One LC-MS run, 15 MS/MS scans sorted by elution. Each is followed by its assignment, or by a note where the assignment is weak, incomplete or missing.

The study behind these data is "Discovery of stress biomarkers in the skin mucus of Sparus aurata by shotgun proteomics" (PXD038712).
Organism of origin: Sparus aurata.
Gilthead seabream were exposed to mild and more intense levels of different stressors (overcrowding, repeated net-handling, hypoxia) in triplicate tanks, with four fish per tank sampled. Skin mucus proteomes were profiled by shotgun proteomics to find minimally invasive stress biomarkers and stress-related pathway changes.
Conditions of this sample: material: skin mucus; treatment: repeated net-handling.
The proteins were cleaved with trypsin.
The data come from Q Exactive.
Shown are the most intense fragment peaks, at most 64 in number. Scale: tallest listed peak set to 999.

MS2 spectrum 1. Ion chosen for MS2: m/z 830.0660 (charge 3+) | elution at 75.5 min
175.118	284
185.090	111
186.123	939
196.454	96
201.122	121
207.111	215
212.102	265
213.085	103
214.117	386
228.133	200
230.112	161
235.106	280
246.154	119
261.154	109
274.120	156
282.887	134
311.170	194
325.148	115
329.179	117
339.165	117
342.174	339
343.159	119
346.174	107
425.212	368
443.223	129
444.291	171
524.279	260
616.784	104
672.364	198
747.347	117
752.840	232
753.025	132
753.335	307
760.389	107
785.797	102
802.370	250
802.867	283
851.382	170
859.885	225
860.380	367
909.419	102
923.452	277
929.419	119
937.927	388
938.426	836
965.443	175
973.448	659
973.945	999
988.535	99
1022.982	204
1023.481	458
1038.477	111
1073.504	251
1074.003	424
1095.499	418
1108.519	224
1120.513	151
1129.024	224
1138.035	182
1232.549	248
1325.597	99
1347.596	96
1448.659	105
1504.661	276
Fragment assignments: y1 +R 175.118 | y2 +A 246.154 | y4 +VV 444.291 | y7 +SND 760.389 | y8 +Y 923.452 | y9 +D 1038.477 | y10 +G 1095.499 | y11 +H 1232.549 | y11^2 616.784 | y14 +GTN 1504.661 | y14^2 752.840 | y15^2 +V 802.370 | y16^2 +D 859.885 | y17^2 +V 909.419 | y18^2 +G 937.927 | y19^2 +A 973.448 | y20^2 +V 1022.982 | y21^2 +T 1073.504 | b2 +NV 214.117 | b3 +Q 342.174 | b4 +T 443.223 | y18-NH3^2 929.419 | y22-NH3^2 1129.024 | b3-NH3 325.148 | b4-H2O 425.212 | b5-H2O 524.279 | a2 186.123 | TV internal 201.122 | QT-H2O internal 212.102 | VQ internal 228.133 | QT internal 230.112 | VQT-H2O internal 311.170 | VQT internal 329.179 | AGVD internal 343.159 | y14^2 13C 753.335 | y15^2 13C 802.867 | y16^2 13C 860.380 | y18^2 13C 938.426 | y19^2 13C 973.945 | y20^2 13C 1023.481 | y21^2 13C 1074.003
ID: NVQTVAGVDVGTNHGDYSNDVVAR selected as M+1
Match confidence: about even
Not ruled out: NVQTVAGVDVGTN[+0.9840]HGDYSNDVVAR [less likely]
Either deamidation, or the instrument picked a heavier isotope.

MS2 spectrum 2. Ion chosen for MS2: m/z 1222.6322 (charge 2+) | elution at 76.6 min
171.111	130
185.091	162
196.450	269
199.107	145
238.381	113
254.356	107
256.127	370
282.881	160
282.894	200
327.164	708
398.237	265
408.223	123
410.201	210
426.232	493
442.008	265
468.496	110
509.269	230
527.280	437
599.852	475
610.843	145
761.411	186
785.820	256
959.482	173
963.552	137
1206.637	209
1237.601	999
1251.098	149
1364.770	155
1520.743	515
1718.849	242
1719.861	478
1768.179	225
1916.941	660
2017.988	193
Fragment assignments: y7 761.411 | y11 1237.601 | y14 +PSV 1520.743 | y16 +PT 1718.849 | y18 +PT 1916.941 | y19 +T 2017.988 | b2 +SP 185.091 | b3 +A 256.127 | b4 +A 327.164 | b5 +V 426.232 | b6 +T 527.280 | b13 1206.637 | y9-H2O 959.482 | b5-H2O 408.223 | b6-H2O 509.269 | a5 398.237 | AV internal 171.111 | TP internal 199.107 | y16 13C 1719.861
ID: SPAAVTPTPTPSVPYTN[+0.9840]GTTVQQK selected as M+1
Match confidence: highly likely
Formula: C107H171N27O38 | Monoisotopic mass: 2442.2278 Da

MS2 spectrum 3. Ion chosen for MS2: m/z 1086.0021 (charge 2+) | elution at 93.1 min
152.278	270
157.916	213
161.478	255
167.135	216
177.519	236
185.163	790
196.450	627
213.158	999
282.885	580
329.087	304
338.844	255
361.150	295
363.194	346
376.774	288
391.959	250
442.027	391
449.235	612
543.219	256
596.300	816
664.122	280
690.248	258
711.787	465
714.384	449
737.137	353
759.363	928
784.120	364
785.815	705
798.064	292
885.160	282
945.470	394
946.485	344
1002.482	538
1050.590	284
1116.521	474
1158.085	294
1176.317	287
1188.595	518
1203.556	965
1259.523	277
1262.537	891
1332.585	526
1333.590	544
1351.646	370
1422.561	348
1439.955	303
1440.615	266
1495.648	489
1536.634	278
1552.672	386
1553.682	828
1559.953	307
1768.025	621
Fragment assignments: y4 449.235 | y5 +F 596.300 | y6 +Y 759.363 | y8 +SV 945.470 | y9 +G 1002.482 | y10 +N 1116.521 | y11 +S 1203.556 | y12 +E 1332.585 | y13 +Y 1495.648 | y14 +G 1552.672 | b2 +IV 213.158 | a2 185.163 | y12 13C 1333.590
ID: IVAN[+0.9840]GYGYESNGSVYFNTSK
Match confidence: highly likely
Formula: C97H139N23O34 | Monoisotopic mass: 2169.9855 Da

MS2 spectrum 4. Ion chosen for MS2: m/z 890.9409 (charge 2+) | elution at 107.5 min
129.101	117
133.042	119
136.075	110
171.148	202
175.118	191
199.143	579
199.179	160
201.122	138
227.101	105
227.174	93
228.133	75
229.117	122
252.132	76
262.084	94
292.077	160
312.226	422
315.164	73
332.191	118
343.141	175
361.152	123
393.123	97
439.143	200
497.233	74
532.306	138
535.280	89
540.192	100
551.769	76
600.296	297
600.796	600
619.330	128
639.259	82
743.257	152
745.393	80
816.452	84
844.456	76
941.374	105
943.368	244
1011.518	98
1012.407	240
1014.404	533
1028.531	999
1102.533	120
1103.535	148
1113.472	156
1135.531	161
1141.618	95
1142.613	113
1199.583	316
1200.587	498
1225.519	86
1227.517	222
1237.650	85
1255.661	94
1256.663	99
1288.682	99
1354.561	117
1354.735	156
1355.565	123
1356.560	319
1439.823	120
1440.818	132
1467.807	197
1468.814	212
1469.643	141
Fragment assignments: y3 +NAK 332.191 | y5 +SL 532.306 | y8 +GQV 816.452 | y10 +PD 1028.531 | y11 +I 1141.618 | y12 +F 1288.682 | b2 +VT 201.122 | b3 +C[+57.0215] 361.152 | b5 +MF 639.259 | y1-H2O 129.101 | y3-NH3 315.164 | b3-H2O 343.141 | C(cam) immonium 133.042 | y11 13C 1142.613
ID: VTC[+57.0215]MFIPDGQVSLNAK selected as M+1
Match confidence: almost certain
Formula: C77H126N20O24S2 | Monoisotopic mass: 1778.8695 Da | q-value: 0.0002

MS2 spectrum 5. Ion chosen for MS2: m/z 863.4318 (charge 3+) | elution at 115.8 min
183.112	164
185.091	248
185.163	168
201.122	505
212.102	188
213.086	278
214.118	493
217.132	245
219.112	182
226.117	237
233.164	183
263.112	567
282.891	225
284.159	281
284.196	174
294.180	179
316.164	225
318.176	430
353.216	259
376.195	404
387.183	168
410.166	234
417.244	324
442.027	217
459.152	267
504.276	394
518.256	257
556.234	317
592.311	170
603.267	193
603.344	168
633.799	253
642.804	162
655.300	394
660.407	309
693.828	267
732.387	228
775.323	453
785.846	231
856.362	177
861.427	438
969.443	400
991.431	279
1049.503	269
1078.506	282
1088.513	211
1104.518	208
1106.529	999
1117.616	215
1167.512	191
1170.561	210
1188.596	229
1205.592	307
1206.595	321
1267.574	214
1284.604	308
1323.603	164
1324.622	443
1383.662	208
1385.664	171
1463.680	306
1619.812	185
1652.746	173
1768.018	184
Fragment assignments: y3 +GNK 318.176 | y4 +V 417.244 | y5 +S 504.276 | y6 +V 603.344 | y7 +E 732.387 | y8 +E 861.427 | y10 +ST 1049.503 | y11 +G 1106.529 | y12 +V 1205.592 | y16 1619.812 | b2 +VN 214.118 | b8 856.362 | b9 +L 969.443 | b12 +PFA 1284.604 | b12^2 642.804 | b13 +V 1383.662 | y11-H2O 1088.513 | y21-NH3^2 1078.506 | b12-NH3 1267.574 | b12-H2O^2 633.799 | PFA internal 316.164 | y12 13C 1206.595
ID: VNTTMN[+0.9840]GHLPFAVVGSTEEVSVGNK
Match confidence: highly likely
Formula: C111H178N30O39S | Monoisotopic mass: 2587.2588 Da | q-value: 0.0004

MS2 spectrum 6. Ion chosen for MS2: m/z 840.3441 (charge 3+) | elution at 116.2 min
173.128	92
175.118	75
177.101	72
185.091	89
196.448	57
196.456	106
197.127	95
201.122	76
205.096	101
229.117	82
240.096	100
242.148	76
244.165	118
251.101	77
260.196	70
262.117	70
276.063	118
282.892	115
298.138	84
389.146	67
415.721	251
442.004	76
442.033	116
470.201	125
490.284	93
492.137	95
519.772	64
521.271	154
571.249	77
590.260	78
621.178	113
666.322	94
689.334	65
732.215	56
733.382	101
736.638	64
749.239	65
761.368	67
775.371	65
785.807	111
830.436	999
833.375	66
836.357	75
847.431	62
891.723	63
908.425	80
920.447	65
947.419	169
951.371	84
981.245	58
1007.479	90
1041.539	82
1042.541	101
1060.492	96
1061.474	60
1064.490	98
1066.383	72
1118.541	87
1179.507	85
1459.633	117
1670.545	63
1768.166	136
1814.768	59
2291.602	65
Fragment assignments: y2 +LK 260.196 | y4 +ET 490.284 | y6 +GW 733.382 | y7 +P 830.436 | y7^2 415.721 | b2 +C[+57.0215]D 276.063 | b4 +SE 492.137 | b5 +E 621.178 | b6 +Q 749.239 | b6-NH3 732.215 | b15-NH3 1670.545 | PGWE internal 470.201 | PGWET internal 571.249
ID: C[+57.0215]DSEEQEDGGGC[+57.0215]YSIPGWETLK selected as M+2
Match confidence: highly likely
Formula: C104H153N27O42S2 | Monoisotopic mass: 2516.0108 Da | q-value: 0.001

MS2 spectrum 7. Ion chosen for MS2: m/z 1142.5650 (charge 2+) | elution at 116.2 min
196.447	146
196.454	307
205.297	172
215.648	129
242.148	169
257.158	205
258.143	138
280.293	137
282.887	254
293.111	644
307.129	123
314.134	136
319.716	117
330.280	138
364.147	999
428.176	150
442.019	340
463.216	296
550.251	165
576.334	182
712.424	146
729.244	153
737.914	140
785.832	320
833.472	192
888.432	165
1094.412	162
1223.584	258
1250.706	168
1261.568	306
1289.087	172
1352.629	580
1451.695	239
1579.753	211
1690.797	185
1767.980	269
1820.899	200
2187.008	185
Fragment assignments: y5 576.334 | y8 +GSL 833.472 | y11 +TC[+57.0215]E 1223.584 | y12 +E 1352.629 | y13 +V 1451.695 | y14 +Q 1579.753 | y16 +LQ 1820.899 | b2 +YE 293.111 | b3 +A 364.147 | b4 +V 463.216 | y2-H2O 257.158 | y2-NH3 258.143 | y15-NH3 1690.797 | LQ internal 242.148
ID: YEAVLQQVETC[+57.0215]EGSLSTLQK selected as M+1
Match confidence: highly likely
Formula: C97H159N25O36S | Monoisotopic mass: 2282.1100 Da | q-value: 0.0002

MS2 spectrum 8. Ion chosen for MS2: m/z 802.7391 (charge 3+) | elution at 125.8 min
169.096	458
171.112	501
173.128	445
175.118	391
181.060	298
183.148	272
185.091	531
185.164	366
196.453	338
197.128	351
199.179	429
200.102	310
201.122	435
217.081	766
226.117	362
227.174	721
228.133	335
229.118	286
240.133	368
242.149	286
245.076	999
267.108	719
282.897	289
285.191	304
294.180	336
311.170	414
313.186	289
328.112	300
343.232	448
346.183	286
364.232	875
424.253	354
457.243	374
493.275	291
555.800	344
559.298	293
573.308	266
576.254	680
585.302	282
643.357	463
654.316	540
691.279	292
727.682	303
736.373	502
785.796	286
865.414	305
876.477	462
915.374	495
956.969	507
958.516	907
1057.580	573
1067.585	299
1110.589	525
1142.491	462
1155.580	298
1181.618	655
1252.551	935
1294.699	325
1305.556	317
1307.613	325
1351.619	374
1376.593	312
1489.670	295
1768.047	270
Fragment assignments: y1 +R 175.118 | y5 576.254 | y6 +D 691.279 | y8 +SH 915.374 | y10 +NI 1142.491 | y11 +Y 1305.556 | y12 +A 1376.593 | y13 +L 1489.670 | y18^2 956.969 | b2 +LI 227.174 | b3 +H 364.232 | b4 +E 493.275 | y4-NH3^2 200.102 | b6-H2O 643.357 | a2 199.179 | PAA internal 240.133 | PAAA internal 311.170 | PAAAL internal 424.253
ID: LIHEPAAALLAYNISHDC[+57.0215]PSGR selected as M+1
Match confidence: almost certain
Formula: C105H165N31O32S | Monoisotopic mass: 2404.1958 Da | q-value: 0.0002

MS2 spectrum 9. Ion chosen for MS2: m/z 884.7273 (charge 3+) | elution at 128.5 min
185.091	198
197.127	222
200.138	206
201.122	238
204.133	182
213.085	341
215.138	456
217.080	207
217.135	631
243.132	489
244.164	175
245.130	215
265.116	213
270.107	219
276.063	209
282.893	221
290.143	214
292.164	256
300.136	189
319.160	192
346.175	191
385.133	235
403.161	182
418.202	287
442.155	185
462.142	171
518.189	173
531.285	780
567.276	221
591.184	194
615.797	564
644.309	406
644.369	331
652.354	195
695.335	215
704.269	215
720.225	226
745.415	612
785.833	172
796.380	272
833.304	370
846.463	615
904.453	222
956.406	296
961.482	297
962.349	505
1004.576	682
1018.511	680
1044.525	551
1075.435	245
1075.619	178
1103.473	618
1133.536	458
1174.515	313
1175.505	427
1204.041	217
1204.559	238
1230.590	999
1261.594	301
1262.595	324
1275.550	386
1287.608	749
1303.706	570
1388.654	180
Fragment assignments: y2 +DR 290.143 | y3 +Q 418.202 | y4 +L 531.285 | y5 +I 644.369 | y6 +T 745.415 | y7 +T 846.463 | y8 +D 961.482 | y9 +G 1018.511 | y10 +D 1133.536 | y10^2 567.276 | y11 +P 1230.590 | y11^2 615.797 | y12 +G 1287.608 | y12^2 644.309 | y13 +T 1388.654 | b2 +LE 243.132 | b3 +C[+57.0215] 403.161 | b4 +D 518.189 | b5 +W 704.269 | b6 +E 833.304 | b7 +E 962.349 | b8 +I 1075.435 | a2 215.138 | PD-CO internal 185.091 | PD internal 213.085 | DT internal 217.080 | GPD internal 270.107 | C[+57.0215]D internal 276.063 | PDGD internal 385.133 | C[+57.0215]DW internal 462.142 | EC[+57.0215]DW internal 591.184
ID: LEC[+57.0215]DWEEITSTGPDGDTTILQDR selected as M+1
Match confidence: almost certain
Formula: C110H171N29O45S | Monoisotopic mass: 2650.1705 Da | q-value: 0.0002

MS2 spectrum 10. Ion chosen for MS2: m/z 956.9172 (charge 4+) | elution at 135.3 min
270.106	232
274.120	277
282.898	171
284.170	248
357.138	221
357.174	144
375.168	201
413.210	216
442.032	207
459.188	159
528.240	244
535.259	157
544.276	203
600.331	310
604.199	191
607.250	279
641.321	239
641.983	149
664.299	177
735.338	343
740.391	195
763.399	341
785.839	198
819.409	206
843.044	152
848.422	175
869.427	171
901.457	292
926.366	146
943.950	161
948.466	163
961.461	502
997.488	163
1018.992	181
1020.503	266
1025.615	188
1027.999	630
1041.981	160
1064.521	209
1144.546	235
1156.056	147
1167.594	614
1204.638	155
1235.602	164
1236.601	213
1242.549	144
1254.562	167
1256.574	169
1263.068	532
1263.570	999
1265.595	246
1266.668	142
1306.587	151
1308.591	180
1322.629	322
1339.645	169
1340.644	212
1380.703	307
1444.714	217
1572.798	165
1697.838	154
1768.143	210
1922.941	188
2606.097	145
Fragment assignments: y2 +HK 284.170 | y3 +E 413.210 | y4 +D 528.240 | y5 +L 641.321 | y6 +V 740.391 | y7 +E 869.427 | y8 +Q 997.488 | y10 +GL 1167.594 | y11 +V 1266.668 | y12 +N 1380.703 | y17^2 961.461 | y23^2 1263.068 | y24^2 +S 1306.587 | b2 +C[+57.0215]I 274.120 | b3 +T 375.168 | b7 926.366 | y23-NH3^2 1254.562 | b5-H2O 607.250 | PGD internal 270.106 | SPGD internal 357.138 | QEV internal 357.174 | PGDSSC[+57.0215] internal 604.199 | y23^2 13C 1263.570
ID: C[+57.0215]ITSYWDQSASPGDSSC[+57.0215]PQC[+57.0215]GVNVGLQEVLDEHK selected as M+1
Match confidence: more likely than not
Not ruled out: C[+57.0215]ITSYWDQ[+0.9840]SASPGDSSC[+57.0215]PQC[+57.0215]GVNVGLQEVLDEHK [less likely]
Either deamidation, or the instrument picked a heavier isotope.

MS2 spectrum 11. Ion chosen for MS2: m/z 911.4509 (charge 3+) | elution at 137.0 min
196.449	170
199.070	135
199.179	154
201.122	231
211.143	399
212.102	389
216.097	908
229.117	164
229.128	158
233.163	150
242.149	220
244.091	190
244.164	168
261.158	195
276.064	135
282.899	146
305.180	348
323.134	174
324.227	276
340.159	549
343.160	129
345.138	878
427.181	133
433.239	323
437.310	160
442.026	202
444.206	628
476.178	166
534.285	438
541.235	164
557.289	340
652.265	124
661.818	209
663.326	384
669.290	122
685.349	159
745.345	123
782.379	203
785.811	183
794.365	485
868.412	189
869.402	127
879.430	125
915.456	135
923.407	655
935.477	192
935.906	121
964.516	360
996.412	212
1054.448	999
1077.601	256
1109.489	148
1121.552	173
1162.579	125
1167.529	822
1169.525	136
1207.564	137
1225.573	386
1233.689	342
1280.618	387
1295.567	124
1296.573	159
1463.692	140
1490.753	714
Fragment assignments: y3 +SAK 305.180 | y5 +GA 433.239 | y6 +T 534.285 | y7 +E 663.326 | y8 +M 794.365 | y9 +E 923.407 | y10 +M 1054.448 | y11 +I 1167.529 | y12 +L 1280.618 | b2 +TN 216.097 | b3 +E 345.138 | b4 +V 444.206 | b5 +I 557.289 | b6 +Q 685.349 | b11 1225.573 | y2-NH3 201.122 | b2-NH3 199.070 | b4-NH3 427.181 | b8-H2O 868.412 | b8-NH3 869.402 | b11-H2O 1207.564 | NP internal 212.102 | EV internal 229.117 | IQ internal 242.149 | NE internal 244.091 | PNQ internal 340.159 | NEV internal 343.160
ID: TNEVIQSNPNQP[+15.9949]LLIMEMETGASAK selected as M+1
Match confidence: about even
Not ruled out: TNEVIQSNP[+15.9949]NQPLLIMEMETGASAK selected as M+1 [about even]
The site of the modification is ambiguous.

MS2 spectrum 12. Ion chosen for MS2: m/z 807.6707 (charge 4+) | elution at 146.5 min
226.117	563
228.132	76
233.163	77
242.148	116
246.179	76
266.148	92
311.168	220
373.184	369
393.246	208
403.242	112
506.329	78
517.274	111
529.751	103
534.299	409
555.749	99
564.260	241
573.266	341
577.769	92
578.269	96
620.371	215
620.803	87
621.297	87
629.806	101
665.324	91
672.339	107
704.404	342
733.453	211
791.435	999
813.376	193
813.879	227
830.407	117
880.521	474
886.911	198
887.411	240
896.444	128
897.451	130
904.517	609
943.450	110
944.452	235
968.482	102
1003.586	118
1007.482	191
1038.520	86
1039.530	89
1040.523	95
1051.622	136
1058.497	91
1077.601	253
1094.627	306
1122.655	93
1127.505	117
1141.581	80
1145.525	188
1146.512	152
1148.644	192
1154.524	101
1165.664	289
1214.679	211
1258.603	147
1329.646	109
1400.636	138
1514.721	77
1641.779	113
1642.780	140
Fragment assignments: y4 534.299 | y6 +GI 704.404 | y7 +S 791.435 | y8 +I 904.517 | y9 +V 1003.586 | y11 +PN 1214.679 | b2 +PQ 226.117 | b3 +F 373.184 | b15^2 813.376 | b16^2 +F 886.911 | b17^2 +I 943.450 | b18^2 +Q 1007.482 | y4-NH3 517.274 | PNV internal 311.168 | b15^2 13C 813.879 | b16^2 13C 887.411
ID: PQFPGASAEFVDHLEFIQPNVISGIPVYR
Match confidence: highly likely
Formula: C151H223N37O42 | Monoisotopic mass: 3226.6451 Da | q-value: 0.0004

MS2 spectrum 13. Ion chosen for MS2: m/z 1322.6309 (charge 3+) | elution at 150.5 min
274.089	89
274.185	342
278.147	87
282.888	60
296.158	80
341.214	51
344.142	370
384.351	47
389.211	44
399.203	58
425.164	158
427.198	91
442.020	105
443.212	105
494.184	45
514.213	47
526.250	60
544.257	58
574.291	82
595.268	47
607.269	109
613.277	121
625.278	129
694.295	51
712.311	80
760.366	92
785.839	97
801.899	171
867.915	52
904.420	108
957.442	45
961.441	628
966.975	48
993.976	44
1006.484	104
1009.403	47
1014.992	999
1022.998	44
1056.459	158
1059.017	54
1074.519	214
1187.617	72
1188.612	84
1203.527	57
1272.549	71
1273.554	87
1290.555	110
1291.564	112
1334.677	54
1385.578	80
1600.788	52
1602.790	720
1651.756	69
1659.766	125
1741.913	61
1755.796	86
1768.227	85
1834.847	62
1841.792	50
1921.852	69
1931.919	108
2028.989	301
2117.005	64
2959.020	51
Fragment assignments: y2 +VR 274.185 | y3 +D 389.211 | y5 +AN 574.291 | y6 +W 760.366 | y8 +GS 904.420 | y9 +G 961.441 | y10 +I 1074.519 | y11 +L 1187.617 | y12 +F 1334.677 | y15 +PGN 1602.790 | y15^2 801.899 | y18 +PTM 1931.919 | y19 +P 2028.989 | y19^2 1014.992 | b3 +DVE 344.142 | b4 +V 443.212 | b5 +T 544.257 | y19-NH3^2 1006.484 | b5-H2O 526.250 | b6-H2O 613.277 | PPT-H2O internal 278.147 | PPT internal 296.158 | LIGG internal 341.214 | PPTM internal 427.198 | y11 13C 1188.612
ID: DVEVTSP[+15.9949]PDDSISC[+57.0215]LAFSPPTMPGNFLIGGSWANDVR selected as M+1
Match confidence: about even
Not ruled out: DVEVTSPP[+15.9949]DDSISC[+57.0215]LAFSPPTMPGNFLIGGSWANDVR selected as M+1 [about even]
The site of the modification is ambiguous.

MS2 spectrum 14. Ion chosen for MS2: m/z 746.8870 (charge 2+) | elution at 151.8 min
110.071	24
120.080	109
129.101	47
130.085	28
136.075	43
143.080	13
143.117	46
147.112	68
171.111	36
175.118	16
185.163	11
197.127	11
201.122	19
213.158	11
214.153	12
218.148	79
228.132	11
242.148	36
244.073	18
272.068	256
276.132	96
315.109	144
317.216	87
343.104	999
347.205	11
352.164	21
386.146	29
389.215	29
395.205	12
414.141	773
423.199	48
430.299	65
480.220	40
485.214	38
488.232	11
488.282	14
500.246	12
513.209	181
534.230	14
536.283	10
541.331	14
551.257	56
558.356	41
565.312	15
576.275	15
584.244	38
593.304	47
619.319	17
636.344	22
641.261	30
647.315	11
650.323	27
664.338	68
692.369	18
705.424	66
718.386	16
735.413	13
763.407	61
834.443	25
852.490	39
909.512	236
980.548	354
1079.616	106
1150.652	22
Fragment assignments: y1 +K 147.112 | y2 +A 218.148 | y3 +V 317.216 | y4 +I 430.299 | y5 +Q 558.356 | y6 +F 705.424 | y7 +F 852.490 | y8 +G 909.512 | y9 +A 980.548 | y10 +V 1079.616 | y11 +A 1150.652 | b3 +C[+39.9949]GA 272.068 | b4 +A 343.104 | b5 +A 414.141 | b6 +V 513.209 | b7 +A 584.244 | b8 +G 641.261 | y1-H2O 129.101 | y1-NH3 130.085 | y2-NH3 201.122 | y5-NH3 541.331 | a3 244.073 | a4 315.109 | a5 386.146 | a6 485.214 | AA internal 143.080 | AV-CO internal 143.117 | AV internal 171.111 | IV-CO internal 185.163 | IV internal 213.158 | QI-CO internal 214.153 | VAG internal 228.132 | QI internal 242.148 | FQ internal 276.132 | GFF internal 352.164 | FQI internal 389.215 | FFQ internal 423.199 | GFFQ internal 480.220 | FQIV internal 488.282 | FFQI internal 536.283 | F immonium 120.080
ID: C[+39.9949]GAAAVAGFFQIVAK
Match confidence: more likely than not

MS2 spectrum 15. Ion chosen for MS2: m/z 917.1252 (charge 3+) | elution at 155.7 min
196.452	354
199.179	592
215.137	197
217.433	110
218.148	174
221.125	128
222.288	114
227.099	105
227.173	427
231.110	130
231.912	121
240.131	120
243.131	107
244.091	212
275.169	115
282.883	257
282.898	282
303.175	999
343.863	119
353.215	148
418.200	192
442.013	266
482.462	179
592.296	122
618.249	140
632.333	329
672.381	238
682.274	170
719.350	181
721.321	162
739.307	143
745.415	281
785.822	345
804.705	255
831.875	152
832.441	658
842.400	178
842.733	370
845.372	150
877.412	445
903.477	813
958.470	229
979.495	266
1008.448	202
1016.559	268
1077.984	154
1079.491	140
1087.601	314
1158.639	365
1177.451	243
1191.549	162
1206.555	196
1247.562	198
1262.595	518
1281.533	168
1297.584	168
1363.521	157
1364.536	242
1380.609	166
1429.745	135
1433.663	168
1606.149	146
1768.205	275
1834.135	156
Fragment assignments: y2 +QR 303.175 | y3 +D 418.200 | y5 +TL 632.333 | y6 +L 745.415 | y7 +S 832.441 | y8 +A 903.477 | y9 +I 1016.559 | y10 +A 1087.601 | y11 +A 1158.639 | b5 618.249 | b8 +GGL 845.372 | b11 +GDC[+57.0215] 1177.451 | b12 +W 1363.521 | b12 13C 1364.536
ID: TDIC[+57.0215]QGGLGDC[+57.0215]WLLAAIASLTLDQR selected as M+2
Match confidence: almost certain
Formula: C117H191N33O39S2 | Monoisotopic mass: 2746.3418 Da | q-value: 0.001